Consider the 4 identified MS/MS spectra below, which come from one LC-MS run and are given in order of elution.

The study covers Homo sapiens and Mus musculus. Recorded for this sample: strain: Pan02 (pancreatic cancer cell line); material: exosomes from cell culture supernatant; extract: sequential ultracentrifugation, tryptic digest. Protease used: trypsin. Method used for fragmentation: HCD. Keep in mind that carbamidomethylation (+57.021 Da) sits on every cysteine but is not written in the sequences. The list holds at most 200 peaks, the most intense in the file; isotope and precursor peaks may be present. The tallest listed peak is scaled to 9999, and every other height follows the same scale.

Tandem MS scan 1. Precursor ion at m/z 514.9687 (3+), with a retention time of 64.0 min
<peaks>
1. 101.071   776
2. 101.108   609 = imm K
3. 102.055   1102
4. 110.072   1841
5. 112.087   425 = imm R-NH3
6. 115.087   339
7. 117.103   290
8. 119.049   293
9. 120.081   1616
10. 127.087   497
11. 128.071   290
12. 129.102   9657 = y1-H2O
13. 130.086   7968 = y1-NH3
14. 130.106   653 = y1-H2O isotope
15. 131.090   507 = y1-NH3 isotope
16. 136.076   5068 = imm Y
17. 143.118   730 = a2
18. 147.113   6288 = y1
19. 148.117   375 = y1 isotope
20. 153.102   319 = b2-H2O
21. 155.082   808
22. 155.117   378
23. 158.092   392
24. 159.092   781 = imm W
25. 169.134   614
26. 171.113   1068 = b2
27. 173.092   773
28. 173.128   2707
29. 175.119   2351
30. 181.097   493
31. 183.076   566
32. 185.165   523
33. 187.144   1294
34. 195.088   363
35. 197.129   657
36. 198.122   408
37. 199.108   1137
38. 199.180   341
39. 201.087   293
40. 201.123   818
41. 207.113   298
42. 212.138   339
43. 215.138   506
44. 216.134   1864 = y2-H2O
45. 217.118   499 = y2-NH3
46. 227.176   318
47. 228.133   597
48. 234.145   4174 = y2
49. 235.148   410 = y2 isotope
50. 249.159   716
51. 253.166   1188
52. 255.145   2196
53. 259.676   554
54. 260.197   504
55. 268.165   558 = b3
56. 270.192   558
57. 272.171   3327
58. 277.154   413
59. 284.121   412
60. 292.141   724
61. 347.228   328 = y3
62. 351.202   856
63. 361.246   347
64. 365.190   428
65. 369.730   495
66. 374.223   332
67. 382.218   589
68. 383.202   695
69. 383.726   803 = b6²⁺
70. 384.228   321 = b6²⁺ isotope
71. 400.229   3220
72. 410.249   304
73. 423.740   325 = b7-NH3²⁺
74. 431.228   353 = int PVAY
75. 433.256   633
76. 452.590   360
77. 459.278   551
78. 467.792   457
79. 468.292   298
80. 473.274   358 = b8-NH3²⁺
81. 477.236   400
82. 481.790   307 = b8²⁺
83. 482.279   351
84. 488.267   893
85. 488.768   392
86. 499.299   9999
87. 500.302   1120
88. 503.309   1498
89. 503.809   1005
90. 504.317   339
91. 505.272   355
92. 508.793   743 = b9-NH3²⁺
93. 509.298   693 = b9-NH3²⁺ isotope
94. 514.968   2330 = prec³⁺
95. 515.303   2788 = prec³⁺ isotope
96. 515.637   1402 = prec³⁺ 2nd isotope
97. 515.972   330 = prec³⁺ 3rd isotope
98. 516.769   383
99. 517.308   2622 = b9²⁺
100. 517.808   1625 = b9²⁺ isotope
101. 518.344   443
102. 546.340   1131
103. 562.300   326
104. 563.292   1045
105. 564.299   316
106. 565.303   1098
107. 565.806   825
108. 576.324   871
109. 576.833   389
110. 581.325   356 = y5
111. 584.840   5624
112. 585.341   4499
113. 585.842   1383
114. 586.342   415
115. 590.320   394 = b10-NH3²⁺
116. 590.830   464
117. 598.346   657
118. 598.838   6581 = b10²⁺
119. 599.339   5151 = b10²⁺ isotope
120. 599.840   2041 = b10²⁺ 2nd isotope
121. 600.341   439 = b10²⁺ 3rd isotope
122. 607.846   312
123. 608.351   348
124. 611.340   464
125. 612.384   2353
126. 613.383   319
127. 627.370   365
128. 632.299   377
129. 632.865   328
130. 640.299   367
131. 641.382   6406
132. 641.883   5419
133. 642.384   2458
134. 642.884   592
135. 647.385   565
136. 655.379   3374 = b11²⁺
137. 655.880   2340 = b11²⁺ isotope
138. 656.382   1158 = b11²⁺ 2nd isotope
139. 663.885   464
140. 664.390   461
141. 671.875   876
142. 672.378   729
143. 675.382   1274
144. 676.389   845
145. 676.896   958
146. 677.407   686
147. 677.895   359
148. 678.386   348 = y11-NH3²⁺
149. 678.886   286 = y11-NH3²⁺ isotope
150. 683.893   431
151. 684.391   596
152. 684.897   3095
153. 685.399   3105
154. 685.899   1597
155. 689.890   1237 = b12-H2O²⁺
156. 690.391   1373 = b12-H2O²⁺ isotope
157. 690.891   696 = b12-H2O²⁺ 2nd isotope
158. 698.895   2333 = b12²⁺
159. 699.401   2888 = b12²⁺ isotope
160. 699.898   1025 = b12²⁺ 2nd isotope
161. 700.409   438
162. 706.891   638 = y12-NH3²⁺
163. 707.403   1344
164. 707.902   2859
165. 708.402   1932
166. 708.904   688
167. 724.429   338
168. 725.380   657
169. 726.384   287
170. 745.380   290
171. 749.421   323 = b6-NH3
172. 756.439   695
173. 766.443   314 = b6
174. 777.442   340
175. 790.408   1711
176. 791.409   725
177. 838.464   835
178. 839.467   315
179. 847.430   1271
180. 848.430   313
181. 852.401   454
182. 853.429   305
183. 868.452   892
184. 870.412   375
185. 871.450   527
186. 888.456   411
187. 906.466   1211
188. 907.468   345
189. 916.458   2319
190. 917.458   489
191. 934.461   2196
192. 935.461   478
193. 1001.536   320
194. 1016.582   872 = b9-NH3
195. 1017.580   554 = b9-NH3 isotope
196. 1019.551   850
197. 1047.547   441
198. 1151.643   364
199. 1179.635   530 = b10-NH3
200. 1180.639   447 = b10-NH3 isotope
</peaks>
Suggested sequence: LGPWRRPVAYLSK
Reliability: 99%
Chemical formula: C73H115N21O16 | Theoretical neutral mass: 1541.8831 Da | Precursor error: +0.8 ppm | Cleavages seen: 8 of 12 | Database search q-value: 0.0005 | Order not shown by the fragments: L1-G2, W4-R6, P7-V8

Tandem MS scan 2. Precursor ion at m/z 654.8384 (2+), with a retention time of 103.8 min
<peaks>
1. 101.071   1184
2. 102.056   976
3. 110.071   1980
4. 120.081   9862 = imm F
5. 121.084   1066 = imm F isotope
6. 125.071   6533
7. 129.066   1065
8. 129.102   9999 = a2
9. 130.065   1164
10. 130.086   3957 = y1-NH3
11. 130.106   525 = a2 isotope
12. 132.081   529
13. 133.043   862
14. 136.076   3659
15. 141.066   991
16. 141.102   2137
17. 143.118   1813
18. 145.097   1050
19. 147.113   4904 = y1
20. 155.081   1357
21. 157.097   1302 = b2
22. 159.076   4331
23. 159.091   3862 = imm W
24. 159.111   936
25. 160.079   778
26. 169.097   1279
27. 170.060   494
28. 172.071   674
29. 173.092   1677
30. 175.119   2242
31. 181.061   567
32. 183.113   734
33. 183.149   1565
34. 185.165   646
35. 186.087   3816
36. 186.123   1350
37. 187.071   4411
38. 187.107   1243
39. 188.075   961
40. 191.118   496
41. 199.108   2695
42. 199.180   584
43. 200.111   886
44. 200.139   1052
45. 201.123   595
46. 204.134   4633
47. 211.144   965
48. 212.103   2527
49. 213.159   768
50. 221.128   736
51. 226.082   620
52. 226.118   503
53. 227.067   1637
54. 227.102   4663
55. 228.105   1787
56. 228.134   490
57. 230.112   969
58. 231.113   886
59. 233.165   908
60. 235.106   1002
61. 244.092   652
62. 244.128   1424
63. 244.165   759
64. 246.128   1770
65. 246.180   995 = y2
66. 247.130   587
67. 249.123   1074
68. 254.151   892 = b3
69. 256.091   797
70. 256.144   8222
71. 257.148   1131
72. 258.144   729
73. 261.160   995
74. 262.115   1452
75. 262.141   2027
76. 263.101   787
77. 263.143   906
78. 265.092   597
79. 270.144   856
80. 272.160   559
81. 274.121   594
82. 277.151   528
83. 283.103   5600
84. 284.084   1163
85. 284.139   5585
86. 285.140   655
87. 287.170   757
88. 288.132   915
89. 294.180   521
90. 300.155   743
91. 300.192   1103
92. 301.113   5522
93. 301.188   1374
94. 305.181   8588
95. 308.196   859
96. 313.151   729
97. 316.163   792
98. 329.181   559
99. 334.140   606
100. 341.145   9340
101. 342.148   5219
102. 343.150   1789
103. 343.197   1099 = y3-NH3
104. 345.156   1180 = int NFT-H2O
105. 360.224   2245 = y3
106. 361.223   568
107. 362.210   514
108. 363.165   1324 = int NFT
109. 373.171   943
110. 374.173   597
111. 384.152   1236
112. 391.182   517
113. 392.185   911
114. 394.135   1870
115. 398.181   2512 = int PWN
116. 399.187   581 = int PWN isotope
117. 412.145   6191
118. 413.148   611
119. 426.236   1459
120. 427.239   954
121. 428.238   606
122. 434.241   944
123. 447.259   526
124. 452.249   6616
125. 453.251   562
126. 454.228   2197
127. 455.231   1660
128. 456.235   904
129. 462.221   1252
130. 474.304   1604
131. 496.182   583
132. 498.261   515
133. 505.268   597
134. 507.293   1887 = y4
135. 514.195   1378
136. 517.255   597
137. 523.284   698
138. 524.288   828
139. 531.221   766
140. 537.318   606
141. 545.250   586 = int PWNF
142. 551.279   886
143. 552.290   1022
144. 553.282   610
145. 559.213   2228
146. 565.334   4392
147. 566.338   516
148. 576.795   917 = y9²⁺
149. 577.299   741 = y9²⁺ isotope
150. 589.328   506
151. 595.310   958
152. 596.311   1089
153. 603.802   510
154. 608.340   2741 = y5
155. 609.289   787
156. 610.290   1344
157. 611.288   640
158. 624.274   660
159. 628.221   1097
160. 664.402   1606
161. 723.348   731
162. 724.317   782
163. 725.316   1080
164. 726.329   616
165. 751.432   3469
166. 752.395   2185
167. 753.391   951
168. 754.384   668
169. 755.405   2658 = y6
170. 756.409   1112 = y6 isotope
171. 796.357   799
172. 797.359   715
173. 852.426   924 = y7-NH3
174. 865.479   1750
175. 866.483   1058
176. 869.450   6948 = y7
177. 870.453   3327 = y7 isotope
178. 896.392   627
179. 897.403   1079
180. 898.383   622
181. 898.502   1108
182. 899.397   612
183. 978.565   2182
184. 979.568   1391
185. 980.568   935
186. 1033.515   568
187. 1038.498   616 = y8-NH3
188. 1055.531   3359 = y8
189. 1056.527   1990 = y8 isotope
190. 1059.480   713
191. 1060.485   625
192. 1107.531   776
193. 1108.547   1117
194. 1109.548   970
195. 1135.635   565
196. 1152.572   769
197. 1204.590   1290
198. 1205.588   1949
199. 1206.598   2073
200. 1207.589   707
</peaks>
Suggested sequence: GVPWNFTFNVK
Reliability: 99%
Chemical formula: C64H89N15O15 | Theoretical neutral mass: 1307.6663 Da | Precursor error: -3.1 ppm | Cleavages seen: 9 of 10 | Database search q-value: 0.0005 | Order not shown by the fragments: G1-V2

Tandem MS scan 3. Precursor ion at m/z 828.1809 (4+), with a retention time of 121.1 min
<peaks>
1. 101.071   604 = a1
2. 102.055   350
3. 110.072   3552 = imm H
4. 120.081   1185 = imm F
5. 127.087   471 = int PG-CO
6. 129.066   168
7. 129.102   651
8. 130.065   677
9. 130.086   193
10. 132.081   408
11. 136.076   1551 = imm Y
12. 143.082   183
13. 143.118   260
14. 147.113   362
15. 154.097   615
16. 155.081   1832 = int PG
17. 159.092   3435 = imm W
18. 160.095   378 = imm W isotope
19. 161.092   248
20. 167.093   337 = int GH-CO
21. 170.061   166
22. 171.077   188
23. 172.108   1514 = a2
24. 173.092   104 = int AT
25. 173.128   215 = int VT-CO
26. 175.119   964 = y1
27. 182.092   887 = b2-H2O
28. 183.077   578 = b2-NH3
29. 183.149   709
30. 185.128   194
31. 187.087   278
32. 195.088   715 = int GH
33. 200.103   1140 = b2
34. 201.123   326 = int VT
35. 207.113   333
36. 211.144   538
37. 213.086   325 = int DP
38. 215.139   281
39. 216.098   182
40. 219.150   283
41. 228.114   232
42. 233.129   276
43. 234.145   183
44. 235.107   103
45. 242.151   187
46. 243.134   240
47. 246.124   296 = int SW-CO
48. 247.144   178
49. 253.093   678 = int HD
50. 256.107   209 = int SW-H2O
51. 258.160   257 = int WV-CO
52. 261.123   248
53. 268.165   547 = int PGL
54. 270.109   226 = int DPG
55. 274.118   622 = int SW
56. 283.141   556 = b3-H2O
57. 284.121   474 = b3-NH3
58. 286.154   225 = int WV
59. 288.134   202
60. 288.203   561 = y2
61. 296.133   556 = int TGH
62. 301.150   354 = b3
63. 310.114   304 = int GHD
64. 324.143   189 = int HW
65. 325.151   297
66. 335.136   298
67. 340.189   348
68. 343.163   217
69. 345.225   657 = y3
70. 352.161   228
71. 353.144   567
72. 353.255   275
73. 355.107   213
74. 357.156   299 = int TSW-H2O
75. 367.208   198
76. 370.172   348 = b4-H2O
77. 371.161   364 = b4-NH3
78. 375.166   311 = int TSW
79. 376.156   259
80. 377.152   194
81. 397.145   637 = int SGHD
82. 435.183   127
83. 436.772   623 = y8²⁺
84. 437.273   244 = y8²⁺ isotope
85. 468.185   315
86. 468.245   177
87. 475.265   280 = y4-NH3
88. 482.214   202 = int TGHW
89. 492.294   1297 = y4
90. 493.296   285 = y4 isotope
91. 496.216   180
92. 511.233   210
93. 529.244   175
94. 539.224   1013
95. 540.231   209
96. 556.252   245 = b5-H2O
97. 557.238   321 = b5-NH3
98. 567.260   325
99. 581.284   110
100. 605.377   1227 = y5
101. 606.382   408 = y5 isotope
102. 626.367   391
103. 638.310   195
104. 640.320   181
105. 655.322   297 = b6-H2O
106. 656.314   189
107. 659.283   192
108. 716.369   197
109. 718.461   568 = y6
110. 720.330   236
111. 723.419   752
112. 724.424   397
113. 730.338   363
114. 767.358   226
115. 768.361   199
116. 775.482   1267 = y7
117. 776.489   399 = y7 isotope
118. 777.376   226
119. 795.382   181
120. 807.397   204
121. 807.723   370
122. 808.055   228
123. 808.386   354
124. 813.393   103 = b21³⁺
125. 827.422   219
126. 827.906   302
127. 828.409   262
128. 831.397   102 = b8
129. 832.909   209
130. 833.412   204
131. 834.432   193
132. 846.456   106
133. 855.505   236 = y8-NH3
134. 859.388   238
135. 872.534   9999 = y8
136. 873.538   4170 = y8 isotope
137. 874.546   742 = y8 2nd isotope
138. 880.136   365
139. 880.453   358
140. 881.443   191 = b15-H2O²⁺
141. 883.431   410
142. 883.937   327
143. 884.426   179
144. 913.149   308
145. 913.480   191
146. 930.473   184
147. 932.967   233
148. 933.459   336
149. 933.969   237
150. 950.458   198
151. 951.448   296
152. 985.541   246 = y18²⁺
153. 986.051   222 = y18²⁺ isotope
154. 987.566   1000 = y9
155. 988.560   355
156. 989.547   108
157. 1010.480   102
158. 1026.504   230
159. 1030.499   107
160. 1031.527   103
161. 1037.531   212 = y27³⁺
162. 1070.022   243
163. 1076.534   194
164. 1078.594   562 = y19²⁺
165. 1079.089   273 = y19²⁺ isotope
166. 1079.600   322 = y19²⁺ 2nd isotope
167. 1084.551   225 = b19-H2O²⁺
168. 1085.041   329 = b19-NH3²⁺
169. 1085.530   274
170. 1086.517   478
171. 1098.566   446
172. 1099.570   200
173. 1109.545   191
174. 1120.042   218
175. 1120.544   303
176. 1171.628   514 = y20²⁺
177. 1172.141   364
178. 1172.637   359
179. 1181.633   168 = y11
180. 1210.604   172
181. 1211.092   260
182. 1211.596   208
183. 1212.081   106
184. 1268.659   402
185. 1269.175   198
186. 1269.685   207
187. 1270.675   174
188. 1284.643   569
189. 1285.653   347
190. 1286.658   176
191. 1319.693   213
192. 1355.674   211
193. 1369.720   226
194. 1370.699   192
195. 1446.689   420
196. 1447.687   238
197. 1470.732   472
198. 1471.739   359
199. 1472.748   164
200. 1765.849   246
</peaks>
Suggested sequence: QATSWVTGHWWGLRLYVSGHDPGLIFGIR
Reliability: 99%
Chemical formula: C156H225N43O38 | Theoretical neutral mass: 3308.6996 Da | Precursor error: -1.5 ppm | Cleavages seen: 16 of 28 | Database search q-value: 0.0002 | Order not shown by the fragments: Q1-A2, S4-G8, G12-S18, G19-H20

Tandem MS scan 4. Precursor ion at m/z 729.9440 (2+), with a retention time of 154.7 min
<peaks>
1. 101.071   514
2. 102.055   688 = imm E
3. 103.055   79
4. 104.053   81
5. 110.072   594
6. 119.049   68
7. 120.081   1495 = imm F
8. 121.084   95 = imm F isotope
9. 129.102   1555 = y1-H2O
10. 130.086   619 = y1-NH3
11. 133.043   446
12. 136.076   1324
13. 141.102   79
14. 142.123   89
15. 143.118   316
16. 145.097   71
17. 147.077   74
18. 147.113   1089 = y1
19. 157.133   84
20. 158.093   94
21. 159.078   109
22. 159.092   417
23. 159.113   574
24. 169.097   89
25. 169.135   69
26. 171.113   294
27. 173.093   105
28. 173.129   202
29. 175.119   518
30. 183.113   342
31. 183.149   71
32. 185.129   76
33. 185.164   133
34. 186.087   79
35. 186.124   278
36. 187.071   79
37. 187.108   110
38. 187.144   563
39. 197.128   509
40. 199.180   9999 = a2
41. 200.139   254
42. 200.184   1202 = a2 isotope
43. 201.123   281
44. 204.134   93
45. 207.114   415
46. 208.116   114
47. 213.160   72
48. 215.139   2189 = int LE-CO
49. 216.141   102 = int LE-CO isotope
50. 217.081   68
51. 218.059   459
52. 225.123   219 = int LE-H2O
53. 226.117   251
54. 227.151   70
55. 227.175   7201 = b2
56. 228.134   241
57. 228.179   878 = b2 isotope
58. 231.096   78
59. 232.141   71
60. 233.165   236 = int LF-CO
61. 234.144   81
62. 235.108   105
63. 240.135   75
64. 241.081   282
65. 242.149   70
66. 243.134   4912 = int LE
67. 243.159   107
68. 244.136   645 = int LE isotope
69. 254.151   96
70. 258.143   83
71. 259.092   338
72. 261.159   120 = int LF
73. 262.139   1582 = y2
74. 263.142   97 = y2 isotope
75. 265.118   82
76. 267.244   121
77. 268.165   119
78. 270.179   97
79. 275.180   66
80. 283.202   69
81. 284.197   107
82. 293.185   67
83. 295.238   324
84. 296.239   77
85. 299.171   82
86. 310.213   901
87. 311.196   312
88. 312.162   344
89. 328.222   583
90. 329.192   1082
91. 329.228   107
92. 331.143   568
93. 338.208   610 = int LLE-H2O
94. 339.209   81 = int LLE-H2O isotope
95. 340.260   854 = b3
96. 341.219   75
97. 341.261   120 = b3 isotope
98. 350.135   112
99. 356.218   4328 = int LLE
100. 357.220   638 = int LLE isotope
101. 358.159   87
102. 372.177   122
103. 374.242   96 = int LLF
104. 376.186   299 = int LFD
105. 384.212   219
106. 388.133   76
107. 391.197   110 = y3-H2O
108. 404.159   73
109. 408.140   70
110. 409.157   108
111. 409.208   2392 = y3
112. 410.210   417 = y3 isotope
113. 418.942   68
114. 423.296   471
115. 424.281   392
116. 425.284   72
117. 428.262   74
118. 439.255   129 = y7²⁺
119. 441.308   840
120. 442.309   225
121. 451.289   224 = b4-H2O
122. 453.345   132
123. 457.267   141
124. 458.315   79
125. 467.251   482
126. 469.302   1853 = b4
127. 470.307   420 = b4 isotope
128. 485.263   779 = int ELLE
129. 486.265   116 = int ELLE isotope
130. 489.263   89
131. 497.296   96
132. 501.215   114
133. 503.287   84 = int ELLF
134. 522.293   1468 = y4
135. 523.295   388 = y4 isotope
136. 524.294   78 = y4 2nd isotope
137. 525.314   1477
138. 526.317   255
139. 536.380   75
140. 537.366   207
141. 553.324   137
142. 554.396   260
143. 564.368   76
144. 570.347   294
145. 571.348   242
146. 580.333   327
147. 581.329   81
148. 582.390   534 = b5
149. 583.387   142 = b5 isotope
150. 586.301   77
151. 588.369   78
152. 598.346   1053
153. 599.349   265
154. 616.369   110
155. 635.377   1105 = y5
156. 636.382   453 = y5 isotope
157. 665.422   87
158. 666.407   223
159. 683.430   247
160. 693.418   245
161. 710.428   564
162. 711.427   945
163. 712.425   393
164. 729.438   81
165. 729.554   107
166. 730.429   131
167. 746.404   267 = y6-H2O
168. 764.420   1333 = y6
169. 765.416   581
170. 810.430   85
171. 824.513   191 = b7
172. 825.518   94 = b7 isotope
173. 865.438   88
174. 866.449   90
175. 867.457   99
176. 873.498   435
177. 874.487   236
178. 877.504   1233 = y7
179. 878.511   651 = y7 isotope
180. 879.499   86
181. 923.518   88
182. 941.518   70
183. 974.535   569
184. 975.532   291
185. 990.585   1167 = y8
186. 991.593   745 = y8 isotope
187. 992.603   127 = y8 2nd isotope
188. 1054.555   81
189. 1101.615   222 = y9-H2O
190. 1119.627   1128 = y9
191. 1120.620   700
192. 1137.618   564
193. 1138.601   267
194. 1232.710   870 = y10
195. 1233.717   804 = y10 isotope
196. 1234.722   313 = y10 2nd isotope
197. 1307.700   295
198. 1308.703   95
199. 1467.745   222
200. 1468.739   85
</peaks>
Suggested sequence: LLLELLELLFDK
Reliability: 99%
Chemical formula: C71H119N13O19 | Theoretical neutral mass: 1457.8745 Da | Precursor error: -0.7 ppm | Cleavages seen: 10 of 11 | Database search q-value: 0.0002 | Order not shown by the fragments: none
Probable second peptide in the scan: IITILEEEVQVSVCGLYTYGKPVPGR (4+), giving 175.119 -> y1, 232.141 -> y2, 328.222 -> b3, 329.192 -> y3, 428.262 -> y4, 441.308 -> b4, 525.314 -> y5, 683.430 -> b6, 710.428 -> y7, 873.498 -> y8, 941.518 -> b8, 974.535 -> y9, 1467.745 -> y13